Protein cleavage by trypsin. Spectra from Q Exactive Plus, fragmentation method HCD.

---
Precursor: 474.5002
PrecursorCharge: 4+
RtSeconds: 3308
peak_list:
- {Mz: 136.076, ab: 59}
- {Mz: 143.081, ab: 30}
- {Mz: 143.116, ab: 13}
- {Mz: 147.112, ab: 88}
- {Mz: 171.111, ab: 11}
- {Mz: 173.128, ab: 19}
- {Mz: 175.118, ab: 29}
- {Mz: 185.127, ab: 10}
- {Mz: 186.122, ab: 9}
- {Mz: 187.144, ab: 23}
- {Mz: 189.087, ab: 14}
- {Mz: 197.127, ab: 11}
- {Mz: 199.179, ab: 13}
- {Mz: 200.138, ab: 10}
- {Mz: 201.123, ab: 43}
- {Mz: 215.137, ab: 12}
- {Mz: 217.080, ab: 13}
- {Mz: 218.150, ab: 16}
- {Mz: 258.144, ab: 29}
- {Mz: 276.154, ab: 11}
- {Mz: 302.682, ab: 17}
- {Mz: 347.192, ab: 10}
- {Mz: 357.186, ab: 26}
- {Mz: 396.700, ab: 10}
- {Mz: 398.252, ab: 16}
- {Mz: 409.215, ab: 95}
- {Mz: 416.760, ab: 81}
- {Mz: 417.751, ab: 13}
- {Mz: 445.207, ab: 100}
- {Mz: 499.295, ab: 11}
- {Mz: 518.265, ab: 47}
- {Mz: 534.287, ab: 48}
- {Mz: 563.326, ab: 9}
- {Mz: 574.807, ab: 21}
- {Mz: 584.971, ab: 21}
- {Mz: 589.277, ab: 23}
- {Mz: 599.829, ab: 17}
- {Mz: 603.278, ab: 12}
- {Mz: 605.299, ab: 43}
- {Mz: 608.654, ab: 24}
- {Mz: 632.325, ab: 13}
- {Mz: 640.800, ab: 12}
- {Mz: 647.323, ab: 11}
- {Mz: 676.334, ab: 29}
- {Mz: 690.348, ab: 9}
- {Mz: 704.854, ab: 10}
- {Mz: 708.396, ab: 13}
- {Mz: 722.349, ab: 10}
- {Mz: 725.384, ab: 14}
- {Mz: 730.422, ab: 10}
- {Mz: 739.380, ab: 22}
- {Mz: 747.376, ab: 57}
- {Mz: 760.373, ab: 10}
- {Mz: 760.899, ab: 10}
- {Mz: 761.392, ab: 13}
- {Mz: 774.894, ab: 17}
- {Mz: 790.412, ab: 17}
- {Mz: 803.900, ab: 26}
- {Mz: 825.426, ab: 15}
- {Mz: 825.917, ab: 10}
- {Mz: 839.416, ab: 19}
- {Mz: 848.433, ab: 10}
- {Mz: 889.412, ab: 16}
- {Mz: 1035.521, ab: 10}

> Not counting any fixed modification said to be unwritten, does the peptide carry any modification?
Yes - carbamidomethylation on C11.

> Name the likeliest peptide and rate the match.
AAVRAYDLSTC(cam)RALAEK
How sure: high, 99%
Close rivals: -

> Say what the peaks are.
- immonium Y, 136.076
- b(2), 143.081
- y(1), 147.112
- y(2)-H2O, 258.144
- y(2), 276.154
- y(3), 347.192
- b(4), 398.252
- y(9)++, 518.265
- y(10)++, 574.807
- y(15)+++, 584.971
- y(16)+++, 608.654
- y(11)++, 632.325
- y(12)-H2O++, 704.854
- b(7), 747.376
- b(14)++, 774.894
- y(9), 1035.521

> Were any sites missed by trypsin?
Yes, 2; the enzyme did not cut after R4 and R12.

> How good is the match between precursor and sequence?
A theoretical m/z of 474.5005 puts the error at -0.7 ppm.